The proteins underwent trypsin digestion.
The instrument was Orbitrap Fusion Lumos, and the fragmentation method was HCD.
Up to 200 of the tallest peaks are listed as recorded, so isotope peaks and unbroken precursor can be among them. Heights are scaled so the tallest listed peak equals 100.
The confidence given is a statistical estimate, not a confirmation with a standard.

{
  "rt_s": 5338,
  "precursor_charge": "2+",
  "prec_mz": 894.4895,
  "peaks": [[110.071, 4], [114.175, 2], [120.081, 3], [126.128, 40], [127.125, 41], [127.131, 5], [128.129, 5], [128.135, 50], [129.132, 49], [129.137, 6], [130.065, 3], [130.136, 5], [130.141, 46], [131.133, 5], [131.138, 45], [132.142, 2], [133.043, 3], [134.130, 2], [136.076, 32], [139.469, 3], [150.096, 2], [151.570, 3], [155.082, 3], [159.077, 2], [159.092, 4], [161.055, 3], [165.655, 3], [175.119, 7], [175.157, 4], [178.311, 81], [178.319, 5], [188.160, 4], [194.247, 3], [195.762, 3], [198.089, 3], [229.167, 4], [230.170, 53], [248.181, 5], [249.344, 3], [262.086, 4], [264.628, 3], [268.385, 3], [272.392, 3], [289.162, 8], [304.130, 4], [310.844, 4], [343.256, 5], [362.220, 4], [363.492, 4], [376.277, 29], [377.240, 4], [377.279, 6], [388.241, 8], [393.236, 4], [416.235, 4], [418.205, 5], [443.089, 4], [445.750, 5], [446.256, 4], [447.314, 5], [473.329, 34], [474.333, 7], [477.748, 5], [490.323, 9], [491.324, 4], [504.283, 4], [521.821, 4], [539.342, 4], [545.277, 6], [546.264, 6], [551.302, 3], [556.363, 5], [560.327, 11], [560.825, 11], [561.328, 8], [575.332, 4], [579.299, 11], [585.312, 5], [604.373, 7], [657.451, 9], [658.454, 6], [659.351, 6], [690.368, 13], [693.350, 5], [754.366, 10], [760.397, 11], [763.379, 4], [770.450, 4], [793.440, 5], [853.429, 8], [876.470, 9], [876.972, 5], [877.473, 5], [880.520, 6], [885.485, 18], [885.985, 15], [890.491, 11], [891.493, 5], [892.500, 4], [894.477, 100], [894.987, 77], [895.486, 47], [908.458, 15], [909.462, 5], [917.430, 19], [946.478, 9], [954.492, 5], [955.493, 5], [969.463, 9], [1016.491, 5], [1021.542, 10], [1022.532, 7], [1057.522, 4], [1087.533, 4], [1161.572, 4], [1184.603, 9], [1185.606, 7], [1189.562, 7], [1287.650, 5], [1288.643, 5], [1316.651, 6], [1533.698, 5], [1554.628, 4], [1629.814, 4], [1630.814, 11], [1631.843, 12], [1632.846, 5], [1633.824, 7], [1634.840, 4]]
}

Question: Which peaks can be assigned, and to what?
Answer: tag reporter = 126.128 | tag reporter = 127.125 | tag reporter = 127.131 | tag reporter = 128.129 | tag reporter = 128.135 | tag reporter = 129.132 | tag reporter = 129.137 | tag reporter = 130.136 | tag reporter = 130.141 | tag reporter = 131.133 | tag reporter = 131.138 | tag reporter isotope = 132.142 | Imm-Y = 136.076 | whole tag = 230.170 | y1 = 376.277 | y1 isotope = 377.279 | b1 = 393.236 | y2 = 473.329 | y2 isotope = 474.333 | a3 = 551.302 | b3 = 579.299 | y3 = 604.373 | y5 = 880.520 | parent-H2O++ = 885.485 | parent-H2O++ isotope = 885.985 | b6 = 908.458 | b6 isotope = 909.462 | b7 = 1021.542 | b8 = 1184.603 | b8 isotope = 1185.606

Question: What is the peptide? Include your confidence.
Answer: (+229.16)-YGEITDLYMPK(+229.16)
Reliability: 0.99
Likely interfering peptide: (+229.16)-M(+15.99)VYDYYASGAEDQWTLQENR [z=3] - y1 = 175.119 | y2 = 289.162 | y3 = 418.205 | y4 = 546.264 | y5 = 659.351 | b4 = 754.366 | y6 = 760.397 | b5 = 917.430 | y7 = 946.478 | y9 = 1189.562 | y13 = 1533.698